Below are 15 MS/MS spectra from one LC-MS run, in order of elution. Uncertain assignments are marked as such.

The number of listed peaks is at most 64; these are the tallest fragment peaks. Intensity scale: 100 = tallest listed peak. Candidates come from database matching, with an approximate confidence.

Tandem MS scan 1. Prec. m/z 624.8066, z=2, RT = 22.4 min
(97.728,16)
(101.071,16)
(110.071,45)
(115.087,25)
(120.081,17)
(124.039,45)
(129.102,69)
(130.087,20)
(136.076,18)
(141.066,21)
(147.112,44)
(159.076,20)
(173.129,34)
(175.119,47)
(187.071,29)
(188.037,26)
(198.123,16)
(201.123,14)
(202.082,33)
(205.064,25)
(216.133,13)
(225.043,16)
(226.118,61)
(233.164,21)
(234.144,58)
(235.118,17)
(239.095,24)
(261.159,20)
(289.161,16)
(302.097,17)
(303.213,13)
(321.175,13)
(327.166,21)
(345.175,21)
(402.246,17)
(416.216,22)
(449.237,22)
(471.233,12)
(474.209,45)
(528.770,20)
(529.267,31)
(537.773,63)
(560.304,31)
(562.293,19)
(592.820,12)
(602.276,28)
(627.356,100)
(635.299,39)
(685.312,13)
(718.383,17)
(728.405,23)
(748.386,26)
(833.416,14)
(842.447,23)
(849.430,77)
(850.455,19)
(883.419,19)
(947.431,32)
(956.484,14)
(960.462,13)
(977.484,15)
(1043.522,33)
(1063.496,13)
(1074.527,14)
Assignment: SSPQTLADQSSK (near certain, 99%)
Precursor mass error: -0.6 ppm
Source protein: Fatty acid CoA ligase Acsl3 (Acsl3, Q9CZW4)
Location: 352-363
Protein's organism: Mus musculus
Assigned peaks: 147.112 y1, 234.144 y2, 321.175 y3, 449.237 y4, 635.299 y6, 748.386 y7, 849.430 y8, 977.484 y9, 1074.527 y10, 537.773 y10++, 129.102 y1-H2O, 130.087 y1-NH3, 216.133 y2-H2O, 416.216 y8-H2O++, 960.462 y9-NH3, 528.770 y10-H2O++, 529.267 y10-NH3++, 327.166 PQT internal, 101.071 Imm-Q

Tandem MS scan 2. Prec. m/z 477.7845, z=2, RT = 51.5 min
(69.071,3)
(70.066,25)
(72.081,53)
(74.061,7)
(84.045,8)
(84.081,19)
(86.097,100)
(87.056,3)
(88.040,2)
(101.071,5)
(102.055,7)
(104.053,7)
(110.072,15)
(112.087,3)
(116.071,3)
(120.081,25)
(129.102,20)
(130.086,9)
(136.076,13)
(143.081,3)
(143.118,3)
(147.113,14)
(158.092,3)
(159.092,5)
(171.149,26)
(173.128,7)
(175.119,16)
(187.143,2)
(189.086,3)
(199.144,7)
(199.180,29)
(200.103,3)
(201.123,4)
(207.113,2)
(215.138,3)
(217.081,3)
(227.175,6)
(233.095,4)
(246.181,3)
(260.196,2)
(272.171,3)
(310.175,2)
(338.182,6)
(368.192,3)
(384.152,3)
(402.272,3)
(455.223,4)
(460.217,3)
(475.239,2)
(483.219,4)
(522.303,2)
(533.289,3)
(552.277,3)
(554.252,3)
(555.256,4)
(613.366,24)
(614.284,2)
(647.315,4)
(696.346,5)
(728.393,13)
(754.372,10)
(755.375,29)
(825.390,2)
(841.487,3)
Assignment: IIDPNGVVK (very likely, 85%) or another sequence or form (long shot, 15%)
Precursor mass error: -0.1 ppm
Assigned peaks: 147.113 y1, 246.181 y2, 402.272 y4, 613.366 y6, 728.393 y7, 227.175 b2, 129.102 y1-H2O, 130.086 y1-NH3, 199.180 a2, 171.149 VV-CO internal, 199.144 VV internal, 368.192 PNGV internal, 384.152 DPNG internal, 70.066 Imm-P, 72.081 Imm-V, 84.081 Imm-K-NH3, 86.097 Imm-L/I, 87.056 Imm-N, 88.040 Imm-D

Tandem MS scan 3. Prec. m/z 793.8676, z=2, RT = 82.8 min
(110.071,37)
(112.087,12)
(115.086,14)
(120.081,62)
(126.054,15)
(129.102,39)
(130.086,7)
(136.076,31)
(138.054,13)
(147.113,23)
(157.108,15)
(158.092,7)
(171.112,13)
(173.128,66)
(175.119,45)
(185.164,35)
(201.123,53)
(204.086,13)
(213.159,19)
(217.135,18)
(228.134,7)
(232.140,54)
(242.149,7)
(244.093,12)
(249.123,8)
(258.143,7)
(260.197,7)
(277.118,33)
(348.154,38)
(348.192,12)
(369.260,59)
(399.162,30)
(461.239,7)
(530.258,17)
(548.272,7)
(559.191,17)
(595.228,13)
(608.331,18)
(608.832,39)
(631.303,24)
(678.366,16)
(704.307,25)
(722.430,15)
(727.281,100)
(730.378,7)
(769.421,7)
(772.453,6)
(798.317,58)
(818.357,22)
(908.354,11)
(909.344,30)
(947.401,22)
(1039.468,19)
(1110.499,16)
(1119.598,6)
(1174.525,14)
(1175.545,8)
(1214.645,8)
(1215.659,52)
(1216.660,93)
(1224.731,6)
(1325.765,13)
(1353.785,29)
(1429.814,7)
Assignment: TVFEALQAPAC(+57.02)HEN (near certain, 99%)
Precursor mass error: +0.7 ppm
Assigned peaks: 399.162 y3, 559.191 y4, 727.281 y6, 798.317 y7, 1039.468 y9, 1110.499 y10, 201.123 b2, 348.192 b3, 548.272 b5, 244.093 y2-H2O, 908.354 y8-H2O, 909.344 y8-NH3, 530.258 b5-H2O, 173.128 a2, 348.154 FEA internal, 461.239 FEAL internal, 595.228 PAC(+57.02)HE internal, 110.071 Imm-H, 120.081 Imm-F

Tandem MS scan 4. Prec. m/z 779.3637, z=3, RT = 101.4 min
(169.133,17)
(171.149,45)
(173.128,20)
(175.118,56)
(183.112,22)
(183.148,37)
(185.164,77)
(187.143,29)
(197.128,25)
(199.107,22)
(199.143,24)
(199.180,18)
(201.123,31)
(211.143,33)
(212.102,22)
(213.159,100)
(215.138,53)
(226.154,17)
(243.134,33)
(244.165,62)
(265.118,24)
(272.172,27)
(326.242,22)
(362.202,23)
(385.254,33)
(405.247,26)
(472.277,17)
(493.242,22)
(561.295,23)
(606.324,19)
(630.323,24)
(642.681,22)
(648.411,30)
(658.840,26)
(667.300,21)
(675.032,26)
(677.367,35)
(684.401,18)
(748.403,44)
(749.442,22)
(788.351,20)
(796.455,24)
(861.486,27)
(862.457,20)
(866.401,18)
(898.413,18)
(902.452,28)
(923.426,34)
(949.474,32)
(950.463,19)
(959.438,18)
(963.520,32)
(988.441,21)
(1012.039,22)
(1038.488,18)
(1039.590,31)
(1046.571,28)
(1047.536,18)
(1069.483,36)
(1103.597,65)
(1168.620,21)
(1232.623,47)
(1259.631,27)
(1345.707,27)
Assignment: VVYENGVFM(+15.99)CAEGTGKFCPLR (likely, 65%) or another sequence or form (long shot, 35%)
Assigned peaks: 175.118 y1, 385.254 y3, 788.351 y14++, 866.401 y16++, 923.426 y17++, 1069.483 y19++, 199.143 b2, 362.202 b3, 171.149 a2

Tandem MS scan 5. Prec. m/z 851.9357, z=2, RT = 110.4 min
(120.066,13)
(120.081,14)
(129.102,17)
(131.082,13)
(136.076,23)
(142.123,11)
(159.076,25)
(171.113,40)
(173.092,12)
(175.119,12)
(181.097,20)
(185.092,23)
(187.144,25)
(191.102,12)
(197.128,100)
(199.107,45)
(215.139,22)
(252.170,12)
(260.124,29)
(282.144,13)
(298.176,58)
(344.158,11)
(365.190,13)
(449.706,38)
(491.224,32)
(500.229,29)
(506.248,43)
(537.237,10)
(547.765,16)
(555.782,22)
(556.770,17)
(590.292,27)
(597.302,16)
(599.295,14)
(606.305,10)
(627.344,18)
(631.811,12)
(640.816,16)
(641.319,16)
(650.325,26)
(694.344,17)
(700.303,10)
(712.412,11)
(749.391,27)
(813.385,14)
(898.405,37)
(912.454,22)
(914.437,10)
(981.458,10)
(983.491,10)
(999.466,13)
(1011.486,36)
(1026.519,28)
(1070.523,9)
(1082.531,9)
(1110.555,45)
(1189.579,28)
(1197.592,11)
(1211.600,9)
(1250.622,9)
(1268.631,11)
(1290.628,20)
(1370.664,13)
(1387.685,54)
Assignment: LTTPTYGDLNHLVSAT (near certain, 99%)
Precursor mass error: -0.3 ppm
Assigned peaks: 120.066 y1, 191.102 y2, 627.344 y6, 1026.519 y10, 1189.579 y11, 1290.628 y12, 1387.685 y13, 694.344 y13++, 215.139 b2, 173.092 y2-H2O, 260.124 y3-H2O, 1370.664 y13-NH3, 197.128 b2-H2O, 298.176 b3-H2O, 187.144 a2, 365.190 LNH internal, 136.076 Imm-Y

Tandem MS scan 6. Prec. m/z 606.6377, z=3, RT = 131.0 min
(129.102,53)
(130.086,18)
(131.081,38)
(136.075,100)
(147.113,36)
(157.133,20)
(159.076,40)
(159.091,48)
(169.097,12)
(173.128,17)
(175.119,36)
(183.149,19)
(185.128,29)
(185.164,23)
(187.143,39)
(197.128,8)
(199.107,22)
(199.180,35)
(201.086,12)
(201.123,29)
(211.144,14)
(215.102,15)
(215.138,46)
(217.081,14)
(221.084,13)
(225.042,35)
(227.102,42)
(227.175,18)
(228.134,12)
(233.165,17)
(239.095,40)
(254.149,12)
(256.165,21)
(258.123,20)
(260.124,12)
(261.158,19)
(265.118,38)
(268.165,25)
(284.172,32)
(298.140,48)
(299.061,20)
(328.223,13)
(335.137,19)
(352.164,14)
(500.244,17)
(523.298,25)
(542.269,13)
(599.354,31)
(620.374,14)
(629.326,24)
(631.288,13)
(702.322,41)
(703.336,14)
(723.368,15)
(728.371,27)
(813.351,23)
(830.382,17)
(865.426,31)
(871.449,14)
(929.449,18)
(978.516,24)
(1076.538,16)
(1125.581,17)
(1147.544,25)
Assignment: SATPEALAFVQAMTDHK isolated at M+1 (near certain, 99%)
Source protein: Choline O-acetyltransferase (Chat, Q03059)
Location: 465-481
Protein's organism: Mus musculus
Assigned peaks: 147.113 y1, 284.172 y2, 500.244 y4, 631.288 y5, 702.322 y6, 830.382 y7, 929.449 y8, 1147.544 y10, 865.426 y16++, 159.076 b2, 260.124 b3, 129.102 y1-H2O, 130.086 y1-NH3, 813.351 y7-NH3, 723.368 b8-H2O, 131.081 a2, 256.165 ALA internal, 298.140 PEA internal, 629.326 PEALAF internal

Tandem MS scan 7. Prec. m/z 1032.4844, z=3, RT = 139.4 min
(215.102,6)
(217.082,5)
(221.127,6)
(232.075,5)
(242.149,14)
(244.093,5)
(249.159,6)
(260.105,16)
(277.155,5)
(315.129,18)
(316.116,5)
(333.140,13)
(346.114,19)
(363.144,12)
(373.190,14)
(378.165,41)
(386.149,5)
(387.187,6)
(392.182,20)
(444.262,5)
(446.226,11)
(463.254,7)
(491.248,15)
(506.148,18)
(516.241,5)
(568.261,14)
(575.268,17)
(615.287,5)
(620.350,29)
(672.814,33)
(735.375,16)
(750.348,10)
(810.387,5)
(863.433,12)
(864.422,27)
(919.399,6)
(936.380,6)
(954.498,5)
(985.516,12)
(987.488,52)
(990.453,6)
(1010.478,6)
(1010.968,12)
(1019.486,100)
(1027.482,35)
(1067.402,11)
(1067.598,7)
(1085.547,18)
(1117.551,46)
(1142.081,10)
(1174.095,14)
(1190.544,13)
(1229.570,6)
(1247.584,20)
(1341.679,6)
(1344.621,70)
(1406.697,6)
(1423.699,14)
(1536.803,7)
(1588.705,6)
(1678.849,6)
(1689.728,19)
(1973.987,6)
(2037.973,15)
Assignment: C(+57.02)ANC(+57.02)PYLGMPAFKPGEQVLLSNSNLQDA isolated at M+1 (toss-up, 55%) or C(+57.02)ANC(+57.02)PYLGMPAFKPGEQVLLSN(+0.98)SNLQDA (long shot, 15%) or C(+57.02)ANC(+57.02)PYLGMPAFKPGEQVLLSNSN(+0.98)LQDA (long shot, 15%)
The extra dalton could be deamidation or an isotope peak.
Source protein: Anamorsin (Ciapin1, Q8WTY4)
Location: 282-309
Protein's organism: Mus musculus
Assigned peaks (first sequence): 333.140 y3, 446.226 y4, 232.075 b2, 346.114 b3, 506.148 b4, 936.380 b8, 1067.402 b9, 1010.968 b18++, 315.129 y3-H2O, 316.116 y3-NH3, 1423.699 y26-NH3++

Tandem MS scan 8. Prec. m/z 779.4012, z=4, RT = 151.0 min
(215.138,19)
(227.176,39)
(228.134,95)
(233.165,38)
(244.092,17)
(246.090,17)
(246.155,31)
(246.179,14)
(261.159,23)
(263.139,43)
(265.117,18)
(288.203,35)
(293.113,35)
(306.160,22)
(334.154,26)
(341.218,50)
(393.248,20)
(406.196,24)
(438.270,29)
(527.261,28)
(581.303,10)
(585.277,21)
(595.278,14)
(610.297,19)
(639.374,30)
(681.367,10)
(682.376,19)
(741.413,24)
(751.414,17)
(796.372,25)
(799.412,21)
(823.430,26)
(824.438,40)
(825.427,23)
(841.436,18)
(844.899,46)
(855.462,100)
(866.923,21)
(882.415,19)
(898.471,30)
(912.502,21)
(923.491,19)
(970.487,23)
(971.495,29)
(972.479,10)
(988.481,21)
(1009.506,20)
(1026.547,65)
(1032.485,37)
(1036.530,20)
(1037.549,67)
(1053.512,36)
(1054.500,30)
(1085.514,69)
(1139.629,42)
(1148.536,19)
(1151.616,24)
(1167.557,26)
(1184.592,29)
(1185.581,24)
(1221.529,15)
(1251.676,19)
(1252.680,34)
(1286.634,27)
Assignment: NIILEEGKEILVGDVGQTVDDPYTTFVK with a sodium ion in place of a proton (+21.982 Da) (unlocalised) (toss-up, 40%) or another sequence or form (toss-up, 60%)
Assigned peaks: 246.179 y2, 393.248 y3, 855.462 y7, 970.487 y8, 1085.514 y9, 1184.592 y10, 882.415 y16++, 988.481 y18++, 228.134 b2, 341.218 b3, 1026.547 b9, 1139.629 b10, 1167.557 y10-NH3, 844.899 y15-H2O++

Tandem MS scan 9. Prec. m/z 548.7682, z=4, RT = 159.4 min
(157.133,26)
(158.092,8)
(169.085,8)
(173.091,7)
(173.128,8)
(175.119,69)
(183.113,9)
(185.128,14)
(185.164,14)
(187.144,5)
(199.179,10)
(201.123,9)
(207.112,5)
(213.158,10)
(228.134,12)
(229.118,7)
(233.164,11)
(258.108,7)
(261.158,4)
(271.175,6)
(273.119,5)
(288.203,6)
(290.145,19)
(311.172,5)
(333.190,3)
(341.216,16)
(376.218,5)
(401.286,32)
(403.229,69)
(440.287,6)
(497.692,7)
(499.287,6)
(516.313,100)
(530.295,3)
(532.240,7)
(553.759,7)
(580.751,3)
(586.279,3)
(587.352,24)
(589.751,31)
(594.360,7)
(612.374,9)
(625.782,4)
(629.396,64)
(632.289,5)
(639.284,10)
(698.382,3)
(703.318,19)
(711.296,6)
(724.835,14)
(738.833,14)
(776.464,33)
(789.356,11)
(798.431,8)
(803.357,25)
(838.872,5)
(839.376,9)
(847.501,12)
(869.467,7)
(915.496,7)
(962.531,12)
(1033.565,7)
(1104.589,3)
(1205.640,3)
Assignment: ALINADELANDVAGAEALLDR with a calcium ion in place of two protons (+37.947 Da); the site is not settled (toss-up, 40%) or another sequence or form (toss-up, 60%)
Assigned peaks: 175.119 y1, 290.145 y2, 403.229 y3, 516.313 y4, 587.352 y5, 915.496 y9, 185.128 b2, 158.092 y1-NH3, 273.119 y2-NH3, 499.287 y4-NH3, 698.382 y6-H2O, 157.133 a2, 228.134 VAG internal, 258.108 GAE internal, 341.216 LIN internal

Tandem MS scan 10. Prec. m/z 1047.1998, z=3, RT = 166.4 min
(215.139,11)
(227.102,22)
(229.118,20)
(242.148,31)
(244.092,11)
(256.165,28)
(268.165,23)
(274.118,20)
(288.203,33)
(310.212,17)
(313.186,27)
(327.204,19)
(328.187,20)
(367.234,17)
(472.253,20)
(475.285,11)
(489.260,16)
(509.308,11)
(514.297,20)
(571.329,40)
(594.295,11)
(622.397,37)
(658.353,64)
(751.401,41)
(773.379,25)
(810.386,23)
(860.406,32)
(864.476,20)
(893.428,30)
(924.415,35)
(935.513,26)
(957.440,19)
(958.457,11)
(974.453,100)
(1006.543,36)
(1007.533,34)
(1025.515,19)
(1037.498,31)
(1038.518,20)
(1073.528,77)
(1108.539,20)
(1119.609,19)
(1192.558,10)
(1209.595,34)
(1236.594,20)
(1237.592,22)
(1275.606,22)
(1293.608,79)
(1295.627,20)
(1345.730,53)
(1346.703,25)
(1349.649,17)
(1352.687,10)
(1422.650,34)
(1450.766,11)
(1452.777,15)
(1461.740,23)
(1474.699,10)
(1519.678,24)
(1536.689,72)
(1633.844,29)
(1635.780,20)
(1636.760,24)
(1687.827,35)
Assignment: VVSWVFSIAVFGPIVNEGYVNSDSGPELR isolated at M+2 (very likely, 95%)
Source protein: Synaptogyrin-3 (Syngr3, Q8R191)
Location: 30-58
Protein's organism: Mus musculus
Assigned peaks: 288.203 y2, 514.297 y4, 658.353 y6, 773.379 y7, 860.406 y8, 974.453 y9, 1073.528 y10, 1236.594 y11, 1293.608 y12, 1422.650 y13, 1536.689 y14, 1635.780 y15, 1025.515 y19++, 472.253 b4, 571.329 b5, 957.440 y9-NH3, 1275.606 y12-H2O, 1519.678 y14-NH3, 1461.740 y27-NH3++, 268.165 b3-H2O, 227.102 PE internal, 244.092 NE internal, 274.118 SW internal, 310.212 PIV internal, 327.204 IVN internal, 367.234 GPIV internal, 1237.592 y11 isotope

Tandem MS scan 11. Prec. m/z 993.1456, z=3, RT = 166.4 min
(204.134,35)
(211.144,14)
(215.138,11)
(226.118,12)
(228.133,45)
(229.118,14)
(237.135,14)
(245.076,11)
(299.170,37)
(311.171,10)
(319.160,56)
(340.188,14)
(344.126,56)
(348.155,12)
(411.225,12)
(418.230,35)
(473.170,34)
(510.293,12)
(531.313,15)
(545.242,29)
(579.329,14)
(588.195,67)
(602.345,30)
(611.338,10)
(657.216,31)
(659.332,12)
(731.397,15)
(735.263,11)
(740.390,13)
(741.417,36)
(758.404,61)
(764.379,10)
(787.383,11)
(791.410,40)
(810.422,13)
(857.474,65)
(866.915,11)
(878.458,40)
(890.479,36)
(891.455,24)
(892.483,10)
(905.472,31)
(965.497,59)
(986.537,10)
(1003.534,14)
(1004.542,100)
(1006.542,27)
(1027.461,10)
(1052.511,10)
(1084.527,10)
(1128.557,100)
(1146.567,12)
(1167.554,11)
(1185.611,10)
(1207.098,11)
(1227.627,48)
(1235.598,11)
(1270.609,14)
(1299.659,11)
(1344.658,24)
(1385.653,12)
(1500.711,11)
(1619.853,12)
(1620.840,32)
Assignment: VPLEATFVFPMDEDSAVYSFEALVDGK isolated at M+1 (near certain, 99%)
Source protein: von Willebrand factor A domain-containing protein 5A (Vwa5a, Q99KC8)
Location: 45-71
Protein's organism: Mus musculus
Assigned peaks: 204.134 y2, 319.160 y3, 418.230 y4, 531.313 y5, 602.345 y6, 731.397 y7, 878.458 y8, 965.497 y9, 1128.557 y10, 1227.627 y11, 1500.711 y14, 510.293 b5, 611.338 b6, 758.404 b7, 857.474 b8, 1004.542 b9, 740.390 b7-H2O, 986.537 b9-H2O, 211.144 PL internal, 245.076 DE internal, 340.188 PLE internal, 344.126 PMD internal, 348.155 FEA internal, 411.225 PLEA internal, 473.170 PMDE internal, 588.195 PMDED internal

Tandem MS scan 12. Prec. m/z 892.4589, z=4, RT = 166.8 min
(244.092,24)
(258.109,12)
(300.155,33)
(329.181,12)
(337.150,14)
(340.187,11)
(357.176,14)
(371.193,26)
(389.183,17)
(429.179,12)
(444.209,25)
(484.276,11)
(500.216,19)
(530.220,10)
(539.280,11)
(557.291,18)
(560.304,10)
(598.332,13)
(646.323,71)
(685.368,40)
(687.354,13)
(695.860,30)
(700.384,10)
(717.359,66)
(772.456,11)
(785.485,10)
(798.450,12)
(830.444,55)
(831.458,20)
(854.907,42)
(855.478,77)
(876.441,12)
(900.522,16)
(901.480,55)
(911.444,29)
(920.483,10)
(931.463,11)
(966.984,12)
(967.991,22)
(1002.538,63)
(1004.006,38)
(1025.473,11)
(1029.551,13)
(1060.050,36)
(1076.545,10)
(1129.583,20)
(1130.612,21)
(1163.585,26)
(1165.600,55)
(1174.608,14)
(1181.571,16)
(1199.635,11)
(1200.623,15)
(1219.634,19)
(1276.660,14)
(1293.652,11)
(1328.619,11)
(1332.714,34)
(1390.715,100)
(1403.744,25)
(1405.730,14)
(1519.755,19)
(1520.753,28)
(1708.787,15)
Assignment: LDAAIENIEHLLASENQAIEPQYFGLSYLFR isolated at M+2 (near certain, 99%)
Source protein: Leucine-rich PPR motif-containing protein, mitochondrial (Lrpprc, Q6PB66)
Location: 1191-1221
Protein's organism: Mus musculus
Assigned peaks: 598.332 y4, 685.368 y5, 798.450 y6, 855.478 y7, 1002.538 y8, 1165.600 y9, 1293.652 y10, 1390.715 y11, 695.860 y11++, 1519.755 y12, 300.155 b3, 371.193 b4, 484.276 b5, 1219.634 b11, 1332.714 b12, 1403.744 b13, 931.463 b17++, 966.984 b18++, 687.354 y11-NH3++, 244.092 EN internal, 258.109 DAA internal, 340.187 IEP internal, 357.176 IEN internal, 389.183 PQY internal, 1520.753 y12 isotope

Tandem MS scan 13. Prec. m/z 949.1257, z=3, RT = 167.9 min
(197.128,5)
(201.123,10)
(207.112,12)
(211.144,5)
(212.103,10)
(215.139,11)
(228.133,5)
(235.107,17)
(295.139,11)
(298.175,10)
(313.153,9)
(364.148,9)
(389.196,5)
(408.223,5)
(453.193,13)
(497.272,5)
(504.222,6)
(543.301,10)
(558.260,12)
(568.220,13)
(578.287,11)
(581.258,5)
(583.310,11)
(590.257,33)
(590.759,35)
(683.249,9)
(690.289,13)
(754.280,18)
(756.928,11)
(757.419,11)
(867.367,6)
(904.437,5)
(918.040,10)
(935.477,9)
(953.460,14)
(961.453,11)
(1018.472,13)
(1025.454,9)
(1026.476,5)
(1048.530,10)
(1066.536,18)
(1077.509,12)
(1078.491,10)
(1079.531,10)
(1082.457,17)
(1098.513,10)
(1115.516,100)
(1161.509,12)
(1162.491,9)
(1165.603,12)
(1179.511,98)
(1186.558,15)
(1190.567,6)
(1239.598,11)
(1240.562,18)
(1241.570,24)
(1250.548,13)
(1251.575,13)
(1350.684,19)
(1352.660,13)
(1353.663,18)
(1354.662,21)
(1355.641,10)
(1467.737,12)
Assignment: YAETLFDILVAGGMLAPGGTLADDMM(+15.99)R isolated at M+1 (toss-up, 50%) or YAETLFDILVAGGMLAPGGTLADDM(+15.99)MR isolated at M+1 (toss-up, 45%)
The doubt is over which residue is modified.
Source protein: eIF5-mimic protein 2 (Bzw1, Q9CQC6)
Location: 66-92
Protein's organism: Mus musculus
Assigned peaks (first sequence): 453.193 y3, 568.220 y4, 683.249 y5, 754.280 y6, 867.367 y7, 1082.457 y10, 1179.511 y11, 590.257 y11++, 1250.548 y12, 235.107 b2, 364.148 b3, 578.287 b5, 953.460 b8, 1066.536 b9, 1165.603 b10, 1350.684 b13, 389.196 y3-CH4SO, 690.289 y6-CH4SO, 504.222 y9-H2O++, 1115.516 y11-CH4SO, 1161.509 y11-H2O, 1162.491 y11-NH3, 558.260 y11-CH4SO++, 581.258 y11-H2O++, 1048.530 b9-H2O, 207.112 a2, 197.128 TL-H2O internal, 212.103 PGG internal, 215.139 TL internal, 228.133 VAG internal, 497.272 PGGTLA internal, 590.759 y11++ isotope

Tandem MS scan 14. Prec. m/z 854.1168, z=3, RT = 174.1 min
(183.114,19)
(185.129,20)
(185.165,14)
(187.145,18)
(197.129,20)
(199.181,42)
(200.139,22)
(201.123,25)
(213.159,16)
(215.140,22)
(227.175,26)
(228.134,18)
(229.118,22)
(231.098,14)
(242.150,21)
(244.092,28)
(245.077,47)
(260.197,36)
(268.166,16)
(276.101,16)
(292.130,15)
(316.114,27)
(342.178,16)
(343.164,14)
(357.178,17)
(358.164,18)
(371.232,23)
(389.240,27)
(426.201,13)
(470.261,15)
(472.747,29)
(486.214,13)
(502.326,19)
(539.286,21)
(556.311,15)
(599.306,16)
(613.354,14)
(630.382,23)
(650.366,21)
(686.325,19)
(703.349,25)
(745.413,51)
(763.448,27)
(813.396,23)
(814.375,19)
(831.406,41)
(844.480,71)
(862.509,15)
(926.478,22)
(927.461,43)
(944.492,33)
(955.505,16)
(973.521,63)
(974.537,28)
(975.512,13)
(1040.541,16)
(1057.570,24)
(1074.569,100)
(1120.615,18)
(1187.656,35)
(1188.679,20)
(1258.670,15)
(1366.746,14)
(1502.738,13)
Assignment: QVNTLM(+15.99)QLLDEALTEVDQIELK isolated at M+1 (near certain, 99%)
Source protein: Exocyst complex component 1 (Exoc1, Q8R3S6)
Location: 213-234
Protein's organism: Mus musculus
Assigned peaks: 260.197 y2, 389.240 y3, 502.326 y4, 630.382 y5, 745.413 y6, 844.480 y7, 973.521 y8, 1074.569 y9, 1187.656 y10, 228.134 b2, 342.178 b3, 556.311 b5, 703.349 b6, 831.406 b7, 944.492 b8, 1057.570 b9, 371.232 y3-H2O, 613.354 y5-NH3, 955.505 y8-H2O, 426.201 b4-NH3, 539.286 b5-NH3, 686.325 b6-NH3, 813.396 b7-H2O, 814.375 b7-NH3, 926.478 b8-H2O, 927.461 b8-NH3, 1040.541 b9-NH3, 200.139 a2, 185.129 AL internal, 187.145 TL-CO internal, 197.129 TL-H2O internal, 199.181 LL-CO internal, 201.123 LD-CO internal, 215.140 TL internal, 227.175 LL internal, 229.118 LD internal, 231.098 TE internal, 242.150 QL internal, 244.092 DQ internal, 245.077 DE internal, 276.101 M(+15.99)Q internal, 316.114 DEA internal, 343.164 VDQ internal, 357.178 DQI internal, 358.164 LDE internal, 470.261 QLLD internal

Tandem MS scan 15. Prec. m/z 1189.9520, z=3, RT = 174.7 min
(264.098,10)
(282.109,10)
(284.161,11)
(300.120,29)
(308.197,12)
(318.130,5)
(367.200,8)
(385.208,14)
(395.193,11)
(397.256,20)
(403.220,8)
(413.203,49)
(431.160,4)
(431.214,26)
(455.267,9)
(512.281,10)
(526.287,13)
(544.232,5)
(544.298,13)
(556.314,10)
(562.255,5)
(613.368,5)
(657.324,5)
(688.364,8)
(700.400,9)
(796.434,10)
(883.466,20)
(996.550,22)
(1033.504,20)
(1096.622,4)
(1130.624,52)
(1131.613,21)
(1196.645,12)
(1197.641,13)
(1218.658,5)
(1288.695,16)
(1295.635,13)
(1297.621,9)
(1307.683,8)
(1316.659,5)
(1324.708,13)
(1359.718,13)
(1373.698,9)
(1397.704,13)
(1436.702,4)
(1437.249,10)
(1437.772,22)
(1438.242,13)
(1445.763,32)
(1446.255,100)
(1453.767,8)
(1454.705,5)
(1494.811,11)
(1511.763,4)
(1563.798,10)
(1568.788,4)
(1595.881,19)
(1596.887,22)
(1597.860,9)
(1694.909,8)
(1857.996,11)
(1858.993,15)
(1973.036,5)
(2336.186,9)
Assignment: ETSIIMPPIFTSFQ(+0.98)DYVTGLQTVISNAVDHIK isolated at M+2 (likely, 65%) or ETSIIMPPIFTSFQDYVTGLQTVISNAVDHIK isolated at M+3 (long shot, 25%)
The extra dalton could be deamidation or an isotope peak.
Source protein: N-alpha-acetyltransferase 25, NatB auxiliary subunit (Naa25, Q8BWZ3)
Location: 878-909
Protein's organism: Mus musculus
Assigned peaks (first sequence): 397.256 y3, 512.281 y4, 796.434 y7, 883.466 y8, 996.550 y9, 1196.645 y11, 1324.708 y12, 1494.811 y14, 1595.881 y15, 1857.996 y17, 1973.036 y18, 2336.186 y21, 1397.704 y25++, 1446.255 y26++, 1511.763 y27++, 318.130 b3, 431.214 b4, 544.298 b5, 1307.683 y12-NH3, 1437.249 y26-H2O++, 300.120 b3-H2O, 413.203 b4-H2O, 526.287 b5-H2O, 657.324 b6-H2O, 403.220 a4, 308.197 PPI internal, 455.267 IIMP internal, 556.314 PPIFT internal, 1197.641 y11 isotope, 1596.887 y15 isotope, 1858.993 y17 isotope

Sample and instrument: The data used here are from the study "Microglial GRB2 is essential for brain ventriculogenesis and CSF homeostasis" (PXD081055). Sample origin: Mus musculus. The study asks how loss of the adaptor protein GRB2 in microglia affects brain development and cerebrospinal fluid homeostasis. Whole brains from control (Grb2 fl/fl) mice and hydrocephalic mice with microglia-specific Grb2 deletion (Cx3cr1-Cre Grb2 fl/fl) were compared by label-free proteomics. Digestion: trypsin. Acquired on Q Exactive Plus with HCD.